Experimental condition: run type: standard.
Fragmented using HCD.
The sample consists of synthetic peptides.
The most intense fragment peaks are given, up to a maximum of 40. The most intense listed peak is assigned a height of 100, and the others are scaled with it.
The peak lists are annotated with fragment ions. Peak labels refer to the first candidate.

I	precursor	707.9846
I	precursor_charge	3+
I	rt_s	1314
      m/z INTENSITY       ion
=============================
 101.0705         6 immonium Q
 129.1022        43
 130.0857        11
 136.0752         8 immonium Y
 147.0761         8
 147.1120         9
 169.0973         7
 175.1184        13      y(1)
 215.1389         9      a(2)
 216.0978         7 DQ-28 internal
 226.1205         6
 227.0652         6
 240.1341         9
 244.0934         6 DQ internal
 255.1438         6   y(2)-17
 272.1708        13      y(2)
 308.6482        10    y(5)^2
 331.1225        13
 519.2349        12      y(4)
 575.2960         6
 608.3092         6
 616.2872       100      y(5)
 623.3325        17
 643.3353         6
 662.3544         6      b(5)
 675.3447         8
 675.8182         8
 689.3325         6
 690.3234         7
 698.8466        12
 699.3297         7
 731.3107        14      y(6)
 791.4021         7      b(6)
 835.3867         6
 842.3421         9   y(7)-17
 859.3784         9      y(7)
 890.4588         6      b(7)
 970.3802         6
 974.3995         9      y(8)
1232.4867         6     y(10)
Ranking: {"IEKYQEVEEDQDPSC(cam)PR": 0.99}
Mods: carbamidomethylation on C15; Elemental formula: C88H136N24O35S; Monoisotopic mass: 2120.9321 Da; Mass error: -0.0 ppm; Neutral mass: 2120.932 Da; Residues whose order the peaks leave open: I1-Q5, S14-C15